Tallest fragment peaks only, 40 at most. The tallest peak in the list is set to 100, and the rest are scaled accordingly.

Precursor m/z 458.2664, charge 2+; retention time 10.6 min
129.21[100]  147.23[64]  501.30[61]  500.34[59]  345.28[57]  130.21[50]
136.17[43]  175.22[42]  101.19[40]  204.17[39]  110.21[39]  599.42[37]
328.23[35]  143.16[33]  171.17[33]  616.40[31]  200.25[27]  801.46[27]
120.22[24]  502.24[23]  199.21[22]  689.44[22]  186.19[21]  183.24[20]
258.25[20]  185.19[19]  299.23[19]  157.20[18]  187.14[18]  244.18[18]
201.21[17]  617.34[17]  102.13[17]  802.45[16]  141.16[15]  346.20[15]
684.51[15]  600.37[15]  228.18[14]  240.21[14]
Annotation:
| m/z | ion |
|---|---|
| 147.23 | y1 |
| 204.17 | y2 |
| 500.34 | b4 |
| 599.42 | b5 |
| 186.19 | y2-H2O |
| 299.23 | y3-H2O |
| 129.21 | a1 |
| 228.18 | a2 |
| 684.51 | a6 |
| 600.37 | b5 isotope |
Best match: RVEDVLGK
Probability: 0.90
Next best: EAKSAKPGK (0.05)
More than one sequence is compatible with the scan.
Modified residues: none | Molecular formula: C39H70N12O13 | Monoisotopic mass: 914.5185 Da | Precursor neutral mass: 914.518 Da

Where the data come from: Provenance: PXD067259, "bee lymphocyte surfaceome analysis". Organism(s): Apis mellifera. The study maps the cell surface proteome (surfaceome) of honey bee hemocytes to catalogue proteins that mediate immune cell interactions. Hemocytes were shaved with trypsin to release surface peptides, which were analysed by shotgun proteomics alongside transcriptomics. The sample: material: hemocytes; extract: cell-surface tryptic shaving peptides. Proteins were digested with trypsin. Measured on Orbitrap Exploris 240 (HCD). The fragment scans are low resolution (about ±0.5 m/z).